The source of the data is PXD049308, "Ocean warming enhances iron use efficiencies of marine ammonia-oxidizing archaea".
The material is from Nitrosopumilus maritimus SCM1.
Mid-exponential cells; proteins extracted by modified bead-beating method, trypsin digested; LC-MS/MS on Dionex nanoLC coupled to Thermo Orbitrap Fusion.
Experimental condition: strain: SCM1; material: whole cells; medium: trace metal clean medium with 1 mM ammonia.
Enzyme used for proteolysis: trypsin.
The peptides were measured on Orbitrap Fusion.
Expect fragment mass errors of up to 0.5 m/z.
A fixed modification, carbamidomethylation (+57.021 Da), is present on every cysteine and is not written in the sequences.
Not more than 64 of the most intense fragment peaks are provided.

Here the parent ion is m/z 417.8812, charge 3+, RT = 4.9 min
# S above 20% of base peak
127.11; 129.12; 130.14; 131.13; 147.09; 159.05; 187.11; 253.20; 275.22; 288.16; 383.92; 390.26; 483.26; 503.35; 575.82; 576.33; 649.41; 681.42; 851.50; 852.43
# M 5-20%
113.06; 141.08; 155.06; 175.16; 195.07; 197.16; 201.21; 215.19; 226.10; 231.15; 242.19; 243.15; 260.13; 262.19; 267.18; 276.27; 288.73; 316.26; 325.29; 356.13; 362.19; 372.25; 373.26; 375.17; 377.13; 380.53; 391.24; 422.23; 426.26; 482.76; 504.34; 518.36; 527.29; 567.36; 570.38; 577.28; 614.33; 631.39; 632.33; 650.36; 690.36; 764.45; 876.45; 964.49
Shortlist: {"TGEISDMKDKK": "very strong"}
Modified residues: none; Calculated monoisotopic mass: 1250.6177 Da; Error: +3.3 ppm; Share of listed intensity explained: 44%; Backbone bonds with an ion: 10 of 10; Source protein: Elongation factor 2 (fusA, A9A4F5); Position in protein: 503-513; Protein's organism: Nitrosopumilus maritimus; Measured neutral mass: 1250.622 Da
Annotation: 129.12: y1-H2O; 851.50: y7; 159.05: b2; 390.26: y3; 147.09: y1; 275.22: y2; 575.82: y10^2; 288.16: b3; 852.43: y7 13C; 649.41: y5; 325.29: y5^2; 482.76: y8^2; 426.26: y7^2; 518.36: y4; 764.45: y6; 260.13: a3; 373.26: y3-NH3 or a4; 391.24: y3 13C; 141.08: b2-H2O; 372.25: y3-H2O; 964.49: y8; 650.36: y5 13C